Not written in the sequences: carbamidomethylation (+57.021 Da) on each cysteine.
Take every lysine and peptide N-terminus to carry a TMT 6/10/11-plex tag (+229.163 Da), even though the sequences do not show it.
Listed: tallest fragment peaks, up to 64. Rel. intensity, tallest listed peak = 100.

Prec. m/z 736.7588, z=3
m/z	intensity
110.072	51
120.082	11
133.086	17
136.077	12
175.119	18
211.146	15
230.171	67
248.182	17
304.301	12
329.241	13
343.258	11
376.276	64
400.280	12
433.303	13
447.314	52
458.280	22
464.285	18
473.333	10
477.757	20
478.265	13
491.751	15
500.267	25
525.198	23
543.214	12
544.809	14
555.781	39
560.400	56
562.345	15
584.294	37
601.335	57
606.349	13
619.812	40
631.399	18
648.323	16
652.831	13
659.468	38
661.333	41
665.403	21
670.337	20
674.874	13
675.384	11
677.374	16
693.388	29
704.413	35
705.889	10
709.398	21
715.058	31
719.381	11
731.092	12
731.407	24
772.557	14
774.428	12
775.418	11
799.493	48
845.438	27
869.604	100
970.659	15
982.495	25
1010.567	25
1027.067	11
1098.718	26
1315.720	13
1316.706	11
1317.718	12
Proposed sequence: IDICNHQGATPLVLAK (confidence 0.99)
Modified residues: only the fixed ones | Calculated monoisotopic mass: 2207.2502 Da | Mass error: +2.0 ppm | Intensity explained: 53% | Protein match: Ankyrin repeat domain-containing protein 46 (Ankrd46, Q76K24) | Neutral mass: 2207.255 Da | Order taken from the database: I3-C4
Peaks accounted for: imm(H) 110.072; internal PL 211.146; tag ion 230.171; b1 343.258; y1 376.276; y2 447.314; b2 458.280; b6^2 491.751; b7^2 555.781; y3 560.400; b8^2 584.294; b9^2 619.812; y4 659.468; b10-18^2 661.333; b10^2 670.337; p-17^3 731.092; b4 731.407; y5 772.557; b12^2 775.418; b5 845.438; y6 869.604; y7 970.659; b6 982.495; y9 1098.718

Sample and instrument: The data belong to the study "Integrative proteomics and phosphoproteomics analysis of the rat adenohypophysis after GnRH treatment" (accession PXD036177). Organism(s): Rattus norvegicus. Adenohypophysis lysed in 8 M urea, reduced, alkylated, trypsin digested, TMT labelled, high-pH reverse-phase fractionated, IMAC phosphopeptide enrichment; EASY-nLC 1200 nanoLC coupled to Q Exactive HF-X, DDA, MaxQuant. Sample conditions: material: adenohypophysis; multiplexed conditions: negative control and GnRH (gonadorelin) treated. Enzymatic digestion was performed using trypsin. How were the ions fragmented? By HCD.